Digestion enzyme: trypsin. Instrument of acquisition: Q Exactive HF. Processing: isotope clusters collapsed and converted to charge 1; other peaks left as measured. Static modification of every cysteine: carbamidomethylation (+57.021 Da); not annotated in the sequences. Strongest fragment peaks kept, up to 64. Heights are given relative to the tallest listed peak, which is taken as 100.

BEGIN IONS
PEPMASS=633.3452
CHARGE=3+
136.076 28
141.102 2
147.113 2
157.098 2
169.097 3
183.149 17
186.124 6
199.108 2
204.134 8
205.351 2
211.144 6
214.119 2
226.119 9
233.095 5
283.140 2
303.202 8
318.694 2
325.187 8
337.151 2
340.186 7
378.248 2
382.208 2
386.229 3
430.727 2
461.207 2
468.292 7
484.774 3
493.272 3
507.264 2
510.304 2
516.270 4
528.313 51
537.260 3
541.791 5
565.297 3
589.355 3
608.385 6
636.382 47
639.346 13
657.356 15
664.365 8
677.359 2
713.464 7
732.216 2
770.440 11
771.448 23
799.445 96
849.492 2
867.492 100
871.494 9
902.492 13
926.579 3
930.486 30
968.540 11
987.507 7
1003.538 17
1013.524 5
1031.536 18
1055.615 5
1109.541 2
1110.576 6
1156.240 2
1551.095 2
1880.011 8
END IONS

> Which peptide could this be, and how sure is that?
RPTLPAYMTPIEPQVGK, 99%

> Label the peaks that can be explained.
136.076 imm(Y), 141.102 int(PA-CO), 147.113 y1, 157.098 int(VG), 169.097 int(PA), 183.149 int(LP-CO), 186.124 y2-H2O, 199.108 int(PT), 204.134 y2, 211.144 int(LP), 226.119 int(PQ), 233.095 int(MT), 303.202 y3, 318.694 b6²⁺, 325.187 int(PQV), 340.186 int(PIE), 382.208 int(PQVG), 468.292 b4, 484.774 y9²⁺, 507.264 b9-H2O²⁺, 516.270 b9²⁺, 528.313 y5, 565.297 int(PIEPQ), 608.385 a6, 636.382 b6, 639.346 y6-H2O, 657.356 y6, 664.365 int(PIEPQV), 770.440 y7, 771.448 a7, 799.445 b7, 867.492 y8, 902.492 a8, 930.486 b8, 968.540 y9, 1003.538 a9, 1013.524 b9-H2O, 1031.536 b9, 1110.576 b10-H2O

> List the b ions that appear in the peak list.
b4, b6, b7, b8 and b9.

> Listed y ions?
y1, y2, y3, y5, y6, y7, y8 and y9.

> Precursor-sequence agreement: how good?
Since the calculated m/z is 633.3450, the error works out to +0.3 ppm.